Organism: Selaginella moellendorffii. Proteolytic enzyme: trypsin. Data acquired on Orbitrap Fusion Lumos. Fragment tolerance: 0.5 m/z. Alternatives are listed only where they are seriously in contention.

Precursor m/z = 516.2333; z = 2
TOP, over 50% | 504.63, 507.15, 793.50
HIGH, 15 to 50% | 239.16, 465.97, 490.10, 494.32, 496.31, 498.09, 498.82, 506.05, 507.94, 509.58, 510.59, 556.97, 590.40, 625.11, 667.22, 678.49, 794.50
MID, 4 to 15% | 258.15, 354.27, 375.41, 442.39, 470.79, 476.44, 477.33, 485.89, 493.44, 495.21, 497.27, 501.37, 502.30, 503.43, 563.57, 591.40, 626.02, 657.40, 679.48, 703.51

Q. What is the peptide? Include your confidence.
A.
* THDGMDLSR 0.99

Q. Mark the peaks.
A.
- 793.50: y7
- 507.15: precursor-H2O^2
- 794.50: y7 iso1
- 465.97: y8^2
- 678.49: y6
- 239.16: b2
- 657.40: b6
- 375.41: y3
- 354.27: b3
- 679.48: y6 iso1